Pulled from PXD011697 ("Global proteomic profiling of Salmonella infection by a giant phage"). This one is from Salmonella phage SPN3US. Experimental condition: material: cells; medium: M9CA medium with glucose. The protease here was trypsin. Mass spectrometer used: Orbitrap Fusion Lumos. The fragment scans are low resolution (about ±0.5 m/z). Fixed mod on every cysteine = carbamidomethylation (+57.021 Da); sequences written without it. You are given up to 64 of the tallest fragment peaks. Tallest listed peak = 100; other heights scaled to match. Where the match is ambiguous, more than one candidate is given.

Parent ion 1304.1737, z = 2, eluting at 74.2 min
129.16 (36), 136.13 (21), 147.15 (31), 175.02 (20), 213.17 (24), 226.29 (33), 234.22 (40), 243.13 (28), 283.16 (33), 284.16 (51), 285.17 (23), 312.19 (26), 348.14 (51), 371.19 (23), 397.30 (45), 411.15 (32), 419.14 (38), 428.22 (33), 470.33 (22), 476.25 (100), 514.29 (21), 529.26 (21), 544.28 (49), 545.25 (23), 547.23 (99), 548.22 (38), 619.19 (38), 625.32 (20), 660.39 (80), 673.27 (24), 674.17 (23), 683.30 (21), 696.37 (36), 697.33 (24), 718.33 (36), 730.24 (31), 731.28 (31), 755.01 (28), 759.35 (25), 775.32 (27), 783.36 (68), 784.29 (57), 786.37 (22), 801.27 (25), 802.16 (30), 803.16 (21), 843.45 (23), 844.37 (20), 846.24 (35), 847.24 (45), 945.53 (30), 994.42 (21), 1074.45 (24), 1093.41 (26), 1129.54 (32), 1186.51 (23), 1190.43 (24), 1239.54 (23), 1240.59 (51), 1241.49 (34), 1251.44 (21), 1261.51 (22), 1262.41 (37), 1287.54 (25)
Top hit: LNPGQQHAVEFVTGPCLVLAGAGSGK, high
PTMs: only the fixed ones
Monoisotopic mass: 2606.3275 Da
Error: +2.0 ppm
Explained intensity: 32%
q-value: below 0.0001
Order not shown by the fragments: L1-H7, F11-V12, P15-L17, G23-G25
Peak assignments:
  147.15 y1
  348.14 y4
  419.14 y5
  476.25 y6
  529.26 y7-H2O
  547.23 y7
  548.22 y7 iso1
  660.39 y8
  759.35 y9
  775.32 b7
  846.24 b8
  945.53 b9
  1074.45 b10
  1129.54 y12
  1186.51 y13
  1287.54 y14